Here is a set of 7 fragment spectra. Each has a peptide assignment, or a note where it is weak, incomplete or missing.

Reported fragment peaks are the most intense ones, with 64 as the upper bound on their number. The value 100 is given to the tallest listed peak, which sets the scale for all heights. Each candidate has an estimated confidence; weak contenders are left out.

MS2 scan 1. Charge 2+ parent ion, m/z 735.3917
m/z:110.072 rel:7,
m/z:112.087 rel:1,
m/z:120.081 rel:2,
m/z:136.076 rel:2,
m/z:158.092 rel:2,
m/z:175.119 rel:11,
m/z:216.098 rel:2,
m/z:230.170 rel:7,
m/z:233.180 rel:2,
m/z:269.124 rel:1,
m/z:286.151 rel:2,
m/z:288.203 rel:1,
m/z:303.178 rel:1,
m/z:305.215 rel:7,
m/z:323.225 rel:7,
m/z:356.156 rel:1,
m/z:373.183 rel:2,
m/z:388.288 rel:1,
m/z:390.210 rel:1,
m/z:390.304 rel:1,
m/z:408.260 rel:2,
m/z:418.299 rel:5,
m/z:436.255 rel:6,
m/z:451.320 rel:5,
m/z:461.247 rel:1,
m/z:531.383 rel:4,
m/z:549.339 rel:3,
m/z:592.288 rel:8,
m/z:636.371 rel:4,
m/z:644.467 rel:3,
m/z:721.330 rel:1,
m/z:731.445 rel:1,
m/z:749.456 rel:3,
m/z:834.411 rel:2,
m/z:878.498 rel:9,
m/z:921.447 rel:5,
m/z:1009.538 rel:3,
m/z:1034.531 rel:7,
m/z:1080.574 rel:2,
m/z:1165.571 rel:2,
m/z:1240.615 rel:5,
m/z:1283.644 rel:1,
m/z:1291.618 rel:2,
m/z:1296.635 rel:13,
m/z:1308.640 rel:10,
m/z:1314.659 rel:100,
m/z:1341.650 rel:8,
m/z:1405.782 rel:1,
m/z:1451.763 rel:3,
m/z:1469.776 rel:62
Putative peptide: [+304.2071]-MLSLEMASQR (prob. 99%)
Matched intensity: 43%
From protein: Small ribosomal subunit protein uS15m (MRPS15, A0A9F2R9N1)
Observed mass: 1468.769 Da
Annotation:
ion	m/z
precursor	1469.776
y1	175.119
b5	878.498
y5	592.288
y9	1034.531
tag ion	305.215
b1	436.255
y8	921.447
b3	636.371
b6	1009.538
b2	549.339
b4	749.456
b7	1080.574
a1	408.260
y1-NH3	158.092
y3-NH3	373.183
y2-NH3	286.151
y7	834.411
b4-H2O	731.445
y3	390.210
y2	303.178
y6	721.330
y4	461.247
Imm-R-NH3	112.087

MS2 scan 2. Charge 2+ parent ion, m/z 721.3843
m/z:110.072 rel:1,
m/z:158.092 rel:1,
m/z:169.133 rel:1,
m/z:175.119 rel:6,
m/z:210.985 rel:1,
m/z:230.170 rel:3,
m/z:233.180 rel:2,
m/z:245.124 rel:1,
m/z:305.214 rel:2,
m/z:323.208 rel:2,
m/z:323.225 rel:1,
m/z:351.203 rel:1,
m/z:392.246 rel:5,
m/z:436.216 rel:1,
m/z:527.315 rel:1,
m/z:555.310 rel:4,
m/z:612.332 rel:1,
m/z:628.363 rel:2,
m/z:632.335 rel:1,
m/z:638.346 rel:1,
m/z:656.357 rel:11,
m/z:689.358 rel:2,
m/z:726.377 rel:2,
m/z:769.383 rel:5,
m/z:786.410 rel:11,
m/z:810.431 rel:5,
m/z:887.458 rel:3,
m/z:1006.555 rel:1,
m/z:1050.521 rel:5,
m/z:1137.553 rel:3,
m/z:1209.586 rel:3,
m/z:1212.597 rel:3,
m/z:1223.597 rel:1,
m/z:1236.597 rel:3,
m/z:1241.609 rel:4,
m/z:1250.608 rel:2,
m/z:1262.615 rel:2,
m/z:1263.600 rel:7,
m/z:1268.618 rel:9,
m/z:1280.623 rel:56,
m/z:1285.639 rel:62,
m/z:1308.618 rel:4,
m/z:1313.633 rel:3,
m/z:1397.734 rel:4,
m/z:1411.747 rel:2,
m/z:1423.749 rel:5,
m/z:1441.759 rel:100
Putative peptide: [+304.2071]-SYTPGPVSSSR (prob. 99%)
Matched intensity: 47%
From protein: Keratin, type II cytoskeletal 8 (KRT8, A0A9F2R4M1)
Observed mass: 1440.754 Da
Annotation:
ion	m/z
precursor	1441.759
y8	786.410
b3	656.357
y1	175.119
y10	1050.521
b5	810.431
b1	392.246
y8-NH3	769.383
b2	555.310
y9	887.458
tag ion	305.214
y7	689.358
a3	628.363
b7	1006.555
y2-NH3	245.124
a2	527.315
b3-H2O	638.346
y4	436.216
y1-NH3	158.092
y6	632.335

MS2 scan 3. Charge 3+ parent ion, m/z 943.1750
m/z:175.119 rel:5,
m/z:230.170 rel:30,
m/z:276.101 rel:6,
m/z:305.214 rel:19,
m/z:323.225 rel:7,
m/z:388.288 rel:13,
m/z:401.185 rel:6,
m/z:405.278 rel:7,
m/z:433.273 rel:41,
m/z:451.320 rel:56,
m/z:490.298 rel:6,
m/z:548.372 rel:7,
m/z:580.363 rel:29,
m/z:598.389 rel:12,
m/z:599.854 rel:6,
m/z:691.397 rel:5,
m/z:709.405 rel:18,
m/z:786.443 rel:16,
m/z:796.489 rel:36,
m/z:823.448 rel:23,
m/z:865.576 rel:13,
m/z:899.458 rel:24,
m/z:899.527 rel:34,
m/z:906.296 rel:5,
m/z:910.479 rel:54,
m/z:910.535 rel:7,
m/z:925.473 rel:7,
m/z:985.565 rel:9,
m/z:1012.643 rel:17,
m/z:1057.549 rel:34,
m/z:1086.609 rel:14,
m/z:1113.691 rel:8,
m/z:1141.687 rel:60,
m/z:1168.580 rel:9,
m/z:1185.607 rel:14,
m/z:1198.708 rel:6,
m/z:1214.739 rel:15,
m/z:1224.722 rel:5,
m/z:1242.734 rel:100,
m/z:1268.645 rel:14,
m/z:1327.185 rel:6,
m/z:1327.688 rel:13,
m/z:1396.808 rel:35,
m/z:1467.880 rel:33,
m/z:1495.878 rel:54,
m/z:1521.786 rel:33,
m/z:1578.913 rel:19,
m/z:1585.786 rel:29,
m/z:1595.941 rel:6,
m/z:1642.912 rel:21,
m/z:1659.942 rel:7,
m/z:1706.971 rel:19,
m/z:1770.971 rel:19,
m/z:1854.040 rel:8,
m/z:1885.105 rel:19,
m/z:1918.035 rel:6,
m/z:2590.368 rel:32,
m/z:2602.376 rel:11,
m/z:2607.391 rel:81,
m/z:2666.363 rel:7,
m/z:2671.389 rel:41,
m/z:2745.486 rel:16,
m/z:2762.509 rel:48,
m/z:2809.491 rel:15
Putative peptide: [+304.2071]-QK[+304.2071]FETPGVM[+15.9949]QFSNEEK[+304.2071] (prob. 99%)
Matched intensity: 60%
From protein: 2-oxoglutarate dehydrogenase complex component E1 (OGDH, A0A9F2NUW0)
Observed mass: 2826.503 Da
Annotation:
ion	m/z
b5	1242.734
b4	1141.687
y1	451.320
y5	910.479
b8	1495.878
b1	433.273
b7	1396.808
y6	1057.549
a8	1467.880
y11-CH4SO	1521.786
y11	1585.786
y2	580.363
y4	823.448
b9	1642.912
b9-CH4SO	1578.913
tag ion	305.214
b10-CH4SO	1706.971
b10	1770.971
y3	709.405
b3	1012.643
a5	1214.739
y7	1185.607
y8-CH4SO	1268.645
b2	865.576
y7-NH3	1168.580
b11-CH4SO	1854.040
a4	1113.691
a1	405.278
internal-M[+15.9949]Q	276.101
internal-PGVM[+15.9949]	401.185
b11	1918.035
y3-H2O	691.397
b5-H2O	1224.722

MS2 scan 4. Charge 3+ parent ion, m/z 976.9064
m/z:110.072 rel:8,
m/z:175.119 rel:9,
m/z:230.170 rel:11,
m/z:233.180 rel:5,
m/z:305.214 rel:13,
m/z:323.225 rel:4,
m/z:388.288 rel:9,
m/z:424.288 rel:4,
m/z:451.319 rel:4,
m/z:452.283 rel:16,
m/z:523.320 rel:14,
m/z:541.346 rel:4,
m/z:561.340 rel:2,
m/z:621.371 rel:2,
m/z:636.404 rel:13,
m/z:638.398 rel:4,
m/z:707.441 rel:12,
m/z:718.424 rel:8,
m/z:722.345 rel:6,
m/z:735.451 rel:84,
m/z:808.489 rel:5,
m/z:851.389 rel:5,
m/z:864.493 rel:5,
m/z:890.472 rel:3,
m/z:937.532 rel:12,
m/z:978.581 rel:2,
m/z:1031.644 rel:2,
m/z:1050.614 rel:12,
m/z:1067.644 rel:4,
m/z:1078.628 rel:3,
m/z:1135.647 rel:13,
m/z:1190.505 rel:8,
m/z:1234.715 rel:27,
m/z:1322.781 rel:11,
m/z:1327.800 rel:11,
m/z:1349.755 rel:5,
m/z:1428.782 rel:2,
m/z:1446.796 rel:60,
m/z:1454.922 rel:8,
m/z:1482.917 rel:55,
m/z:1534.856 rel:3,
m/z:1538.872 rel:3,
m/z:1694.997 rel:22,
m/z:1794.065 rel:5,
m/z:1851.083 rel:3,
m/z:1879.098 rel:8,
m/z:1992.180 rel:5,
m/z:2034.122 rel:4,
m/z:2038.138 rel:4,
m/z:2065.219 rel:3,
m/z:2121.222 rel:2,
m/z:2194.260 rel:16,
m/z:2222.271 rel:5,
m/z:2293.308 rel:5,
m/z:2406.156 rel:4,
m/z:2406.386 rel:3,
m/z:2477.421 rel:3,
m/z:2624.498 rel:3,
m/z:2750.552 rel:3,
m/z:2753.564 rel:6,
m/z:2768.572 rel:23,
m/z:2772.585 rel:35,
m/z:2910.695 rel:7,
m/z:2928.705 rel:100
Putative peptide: [+304.2071]-FALATELK[+304.2071]PDVGTLEPPPGIVR (prob. 99%)
Matched intensity: 75%
From protein: Unconventional myosin-XVIIIb (MYO18B, A0A9F3QTZ1)
Observed mass: 2927.697 Da
Annotation:
ion	m/z
precursor	2928.705
y7	735.451
y14	1446.796
b8	1482.917
y12	1234.715
b10	1694.997
b15	2194.260
b1	452.283
b2	523.320
y11	1135.647
b3	636.404
tag ion	305.214
b6	937.532
b4	707.441
b7	1050.614
y1	175.119
y15	1879.098
y7-NH3	718.424
a8	1454.922
y8	864.493
y19	2293.308
b11	1794.065
y18	2222.271
y16	1992.180
b5	808.489
y6	638.398
a1	424.288
y5	541.346
y10	1078.628
b14	2065.219
y20	2406.386
b12	1851.083
y21	2477.421
y6-NH3	621.371
y17	2121.222
y14-H2O	1428.782
internal-PPPGIV	561.340

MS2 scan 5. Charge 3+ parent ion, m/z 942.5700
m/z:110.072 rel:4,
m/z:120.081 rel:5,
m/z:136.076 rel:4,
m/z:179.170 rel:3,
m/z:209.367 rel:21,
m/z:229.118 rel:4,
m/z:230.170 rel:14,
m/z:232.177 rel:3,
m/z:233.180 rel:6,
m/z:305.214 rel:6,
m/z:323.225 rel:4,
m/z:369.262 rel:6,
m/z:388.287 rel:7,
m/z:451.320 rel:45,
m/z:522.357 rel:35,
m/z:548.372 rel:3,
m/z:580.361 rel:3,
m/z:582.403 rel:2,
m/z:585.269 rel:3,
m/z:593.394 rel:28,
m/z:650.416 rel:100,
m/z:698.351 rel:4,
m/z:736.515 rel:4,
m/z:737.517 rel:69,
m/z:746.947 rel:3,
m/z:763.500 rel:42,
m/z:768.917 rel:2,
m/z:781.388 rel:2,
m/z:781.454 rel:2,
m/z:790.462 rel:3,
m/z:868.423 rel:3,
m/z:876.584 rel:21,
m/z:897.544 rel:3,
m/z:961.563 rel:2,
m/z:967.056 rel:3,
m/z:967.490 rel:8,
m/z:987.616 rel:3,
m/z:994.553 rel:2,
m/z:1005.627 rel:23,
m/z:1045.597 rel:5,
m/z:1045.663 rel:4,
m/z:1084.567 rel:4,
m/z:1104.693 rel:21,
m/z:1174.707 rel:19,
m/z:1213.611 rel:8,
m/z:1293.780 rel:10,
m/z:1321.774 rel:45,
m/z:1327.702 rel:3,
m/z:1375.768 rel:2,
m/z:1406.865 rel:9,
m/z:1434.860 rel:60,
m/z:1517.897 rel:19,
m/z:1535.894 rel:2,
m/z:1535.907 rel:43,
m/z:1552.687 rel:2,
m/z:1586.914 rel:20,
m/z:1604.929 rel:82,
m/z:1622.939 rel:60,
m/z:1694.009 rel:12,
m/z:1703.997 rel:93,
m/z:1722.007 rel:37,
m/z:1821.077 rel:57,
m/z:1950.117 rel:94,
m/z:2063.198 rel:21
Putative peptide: [+304.2071]-K[+304.2071]PPNEFLTSVVELIGAAK[+304.2071] (prob. 99%)
Matched intensity: 87%
From protein: Connector enhancer of kinase suppressor of ras 3 isoform X1 (CNKSR3, A0A9F2QYI9)
Observed mass: 2824.688 Da
Annotation:
ion	m/z
y4	650.416
b12	1950.117
b10-H2O	1703.997
b9-H2O	1604.929
b1	737.517
b7	1434.860
b9	1622.939
b11	1821.077
b6	1321.774
y1	451.320
b8	1535.907
y5	763.500
b10	1722.007
y2	522.357
y3	593.394
y7	1005.627
y6	876.584
y8	1104.693
b13	2063.198
b8-H2O	1517.897
b5	1174.707
a10	1694.009
a6	1293.780
a7	1406.865
tag ion	305.214
b1²⁺	369.262
Imm-F	120.081
internal-PPNEFL	698.351
b4	1045.663
internal-VE	229.118
b12-NH3²⁺	967.056
y7-H2O	987.616
internal-PPNEF	585.269

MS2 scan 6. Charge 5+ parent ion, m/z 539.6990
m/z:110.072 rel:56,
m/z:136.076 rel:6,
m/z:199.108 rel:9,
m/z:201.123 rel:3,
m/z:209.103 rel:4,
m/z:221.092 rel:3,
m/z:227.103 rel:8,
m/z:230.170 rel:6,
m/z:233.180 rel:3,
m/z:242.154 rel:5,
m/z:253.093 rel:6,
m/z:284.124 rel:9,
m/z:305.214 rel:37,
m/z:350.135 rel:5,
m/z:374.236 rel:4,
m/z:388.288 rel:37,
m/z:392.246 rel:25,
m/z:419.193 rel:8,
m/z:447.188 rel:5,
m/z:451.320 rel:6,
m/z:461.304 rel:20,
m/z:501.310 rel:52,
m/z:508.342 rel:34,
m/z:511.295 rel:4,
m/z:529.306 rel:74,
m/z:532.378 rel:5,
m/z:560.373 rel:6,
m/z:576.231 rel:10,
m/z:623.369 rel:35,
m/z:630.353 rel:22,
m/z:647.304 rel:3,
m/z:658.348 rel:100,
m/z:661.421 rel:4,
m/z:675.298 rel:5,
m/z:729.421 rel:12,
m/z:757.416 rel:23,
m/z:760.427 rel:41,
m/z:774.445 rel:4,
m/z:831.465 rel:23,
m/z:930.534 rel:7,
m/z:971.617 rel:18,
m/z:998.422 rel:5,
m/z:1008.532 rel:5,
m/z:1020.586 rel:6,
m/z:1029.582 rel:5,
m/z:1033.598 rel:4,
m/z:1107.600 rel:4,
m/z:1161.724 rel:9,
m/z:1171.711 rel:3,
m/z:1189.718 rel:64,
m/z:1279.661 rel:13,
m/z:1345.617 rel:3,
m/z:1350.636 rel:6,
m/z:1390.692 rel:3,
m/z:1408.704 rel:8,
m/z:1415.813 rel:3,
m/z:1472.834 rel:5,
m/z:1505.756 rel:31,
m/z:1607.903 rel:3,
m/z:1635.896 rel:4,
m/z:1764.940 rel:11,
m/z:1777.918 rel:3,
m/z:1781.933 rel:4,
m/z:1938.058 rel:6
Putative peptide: [+304.2071]-SHEVK[+304.2071]PEGYEVAHDGK[+304.2071] (prob. 99%)
Matched intensity: 83%
From protein: Serine/threonine-protein phosphatase (LOC103054252, A0A9F2W8Y8)
Observed mass: 2693.459 Da
Annotation:
ion	m/z
b3	658.348
b2	529.306
b5	1189.718
Imm-H	110.072
a2	501.310
y4	760.427
tag ion	305.214
y3	623.369
y2	508.342
y11	1505.756
b1	392.246
y5	831.465
b4	757.416
a3	630.353
y9	1279.661
a4	729.421
b10	1764.940
internal-PEGYE	576.231
a5	1161.724
internal-PE-CO	199.108
internal-PEG	284.124
internal-PE	227.103
y10	1408.704
y6	930.534
y1	451.320
internal-HD	253.093
y12	1938.058
Imm-Y	136.076
internal-VK[+304.2071]	532.378
internal-EGY	350.135
internal-PEGY	447.188
internal-PEGYEV	675.298
b8	1472.834
internal-EVK[+304.2071]	661.421
b9	1635.896
internal-AH	209.103
b2-H2O	511.295
a9	1607.903
b5-H2O	1171.711
y10-H2O	1390.692
b7	1415.813
internal-GY	221.092

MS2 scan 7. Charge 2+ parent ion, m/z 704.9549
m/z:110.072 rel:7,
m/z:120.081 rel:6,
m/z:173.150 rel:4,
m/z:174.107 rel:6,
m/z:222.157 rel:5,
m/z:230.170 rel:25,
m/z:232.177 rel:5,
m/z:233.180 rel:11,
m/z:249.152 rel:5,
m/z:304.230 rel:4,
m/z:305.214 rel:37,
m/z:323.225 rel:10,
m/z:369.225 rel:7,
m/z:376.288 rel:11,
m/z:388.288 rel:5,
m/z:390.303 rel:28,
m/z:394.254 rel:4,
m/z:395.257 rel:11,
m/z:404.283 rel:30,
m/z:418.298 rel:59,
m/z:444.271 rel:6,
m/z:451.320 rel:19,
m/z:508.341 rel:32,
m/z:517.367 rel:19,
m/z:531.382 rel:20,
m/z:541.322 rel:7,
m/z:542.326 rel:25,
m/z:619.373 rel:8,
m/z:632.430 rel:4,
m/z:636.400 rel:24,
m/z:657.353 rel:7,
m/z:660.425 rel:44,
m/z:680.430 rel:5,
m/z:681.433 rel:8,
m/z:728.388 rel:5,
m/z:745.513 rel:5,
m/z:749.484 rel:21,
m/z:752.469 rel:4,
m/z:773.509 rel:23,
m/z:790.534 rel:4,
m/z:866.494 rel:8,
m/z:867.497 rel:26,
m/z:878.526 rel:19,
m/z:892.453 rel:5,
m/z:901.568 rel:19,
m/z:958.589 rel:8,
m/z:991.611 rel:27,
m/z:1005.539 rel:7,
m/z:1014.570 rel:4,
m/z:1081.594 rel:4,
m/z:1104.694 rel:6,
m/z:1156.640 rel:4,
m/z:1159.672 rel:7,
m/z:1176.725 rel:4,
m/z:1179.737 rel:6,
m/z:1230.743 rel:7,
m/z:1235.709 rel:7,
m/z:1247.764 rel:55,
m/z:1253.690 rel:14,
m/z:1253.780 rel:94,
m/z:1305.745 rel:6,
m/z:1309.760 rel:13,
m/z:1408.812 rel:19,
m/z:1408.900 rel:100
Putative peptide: [+304.2071]-LLELGQK[+304.2071] (prob. 70%); else [+304.2071]-LLELQGK[+304.2071] (prob. 25%)
The order of two neighbouring residues is in doubt.
Observed mass: 1407.895 Da
Annotation, assuming the first:
ion	m/z
precursor	1408.900
b1	418.298
b3	660.425
tag ion	305.214
a1	390.303
y6	991.611
y3	636.400
b4	773.509
y4	749.484
b2	531.382
y1	451.320
y5	878.526
y3-NH3	619.373
b6	958.589
a4	745.513
a3	632.430

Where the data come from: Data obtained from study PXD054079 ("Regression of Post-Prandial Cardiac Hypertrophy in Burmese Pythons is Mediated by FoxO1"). Biological source: Python bivittatus. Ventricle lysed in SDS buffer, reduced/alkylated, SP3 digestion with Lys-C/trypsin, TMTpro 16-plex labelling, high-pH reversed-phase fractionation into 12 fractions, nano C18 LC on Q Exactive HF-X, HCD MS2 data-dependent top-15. Protein digestion was performed with trypsin. Recorded on Q Exactive HF-X. Processing: isotope clusters collapsed and converted to charge 1; other peaks left as measured.